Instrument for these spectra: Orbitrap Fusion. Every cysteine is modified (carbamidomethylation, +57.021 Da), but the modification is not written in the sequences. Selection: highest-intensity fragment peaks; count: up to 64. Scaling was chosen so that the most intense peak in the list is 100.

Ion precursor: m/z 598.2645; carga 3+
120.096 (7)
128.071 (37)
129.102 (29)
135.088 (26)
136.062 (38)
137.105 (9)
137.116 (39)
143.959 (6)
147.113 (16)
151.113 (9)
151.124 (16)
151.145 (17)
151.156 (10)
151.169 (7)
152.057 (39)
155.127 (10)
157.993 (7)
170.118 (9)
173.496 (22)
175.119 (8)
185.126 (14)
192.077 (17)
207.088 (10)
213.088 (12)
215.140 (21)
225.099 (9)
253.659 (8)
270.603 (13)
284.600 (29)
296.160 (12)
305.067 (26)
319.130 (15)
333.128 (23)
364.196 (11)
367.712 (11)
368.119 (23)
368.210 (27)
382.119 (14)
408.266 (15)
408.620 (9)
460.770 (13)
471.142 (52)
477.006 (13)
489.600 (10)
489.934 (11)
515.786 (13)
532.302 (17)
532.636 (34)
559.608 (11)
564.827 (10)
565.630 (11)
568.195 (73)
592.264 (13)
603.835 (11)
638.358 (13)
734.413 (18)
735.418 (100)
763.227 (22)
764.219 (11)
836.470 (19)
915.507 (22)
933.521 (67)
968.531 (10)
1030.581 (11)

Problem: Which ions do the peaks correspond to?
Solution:
- y1 +K[+8.0142], 155.127
- y3 +SR[+10.0083], 408.266
- y5 +TE, 638.358
- y6 +P, 735.418
- y6(2+), 368.210
- y7 +T, 836.470
- y8 +P, 933.521
- y9 +P, 1030.581
- y9(2+), 515.786
- b2 +HS[+79.9663], 305.067
- b6, 763.227
- b6(2+), 382.119
- y1-H2O, 137.116
- y8-H2O, 915.507
- y11-H2O(2+), 603.835
- b2-H3PO4, 207.088
- b4-H3PO4, 471.142
- b5-H3PO4, 568.195
- b5-H3PO4(2+), 284.600
- b6-H3PO4(2+), 333.128
- p-H2O(3+), 592.264
- PPT internal, 296.160
- b6 13C, 764.219

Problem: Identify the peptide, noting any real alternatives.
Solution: HS[+79.9663]PS[+79.9663]PPPPTPTESR[+10.0083]K[+8.0142]
Estimated confidence: high, 99%

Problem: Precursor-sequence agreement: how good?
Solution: The theoretical m/z is 598.2644, which gives an error of +0.2 ppm.